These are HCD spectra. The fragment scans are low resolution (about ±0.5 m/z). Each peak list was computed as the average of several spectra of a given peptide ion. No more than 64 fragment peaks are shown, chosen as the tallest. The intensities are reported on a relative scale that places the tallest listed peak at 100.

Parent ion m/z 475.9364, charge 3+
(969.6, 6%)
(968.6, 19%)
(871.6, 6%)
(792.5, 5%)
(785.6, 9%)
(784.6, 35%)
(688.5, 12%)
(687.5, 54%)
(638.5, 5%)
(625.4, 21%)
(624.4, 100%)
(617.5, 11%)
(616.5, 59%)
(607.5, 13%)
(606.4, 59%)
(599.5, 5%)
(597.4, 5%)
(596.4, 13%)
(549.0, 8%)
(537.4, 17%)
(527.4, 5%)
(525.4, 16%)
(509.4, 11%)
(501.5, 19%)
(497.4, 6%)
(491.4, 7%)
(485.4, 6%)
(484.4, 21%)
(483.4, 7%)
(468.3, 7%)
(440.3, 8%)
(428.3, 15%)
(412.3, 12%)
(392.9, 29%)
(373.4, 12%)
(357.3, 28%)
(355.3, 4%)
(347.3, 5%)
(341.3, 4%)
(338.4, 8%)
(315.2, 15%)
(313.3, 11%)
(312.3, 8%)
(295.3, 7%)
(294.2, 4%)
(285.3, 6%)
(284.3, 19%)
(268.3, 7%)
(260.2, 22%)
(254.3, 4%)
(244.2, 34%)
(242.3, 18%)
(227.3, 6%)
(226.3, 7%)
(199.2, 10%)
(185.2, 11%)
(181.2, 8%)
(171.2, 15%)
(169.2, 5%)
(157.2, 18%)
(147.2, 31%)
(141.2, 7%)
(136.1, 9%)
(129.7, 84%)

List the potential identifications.
ESLKPSPADQLIK (very strong)

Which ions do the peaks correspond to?
147.2 -> y1, 199.2 -> b2-H2O, 242.3 -> y2-H2O, 260.2 -> y2, 312.3 -> b3-H2O, 355.3 -> y3-H2O, 373.4 -> y3, 392.9 -> y7 2+, 440.3 -> b4-H2O, 483.4 -> y4-H2O, 484.4 -> y4-NH3, 485.4 -> y4-NH3 isotope, 501.5 -> y4, 537.4 -> b5-H2O, 549.0 -> y10 2+, 596.4 -> y11-H2O 2+, 599.5 -> y5-NH3, 616.5 -> y5, 617.5 -> y5 isotope, 624.4 -> b6-H2O, 625.4 -> b6-H2O isotope, 687.5 -> y6, 688.5 -> y6 isotope, 784.6 -> y7, 785.6 -> y7 isotope, 792.5 -> b8-H2O, 871.6 -> y8, 968.6 -> y9, 969.6 -> y9 isotope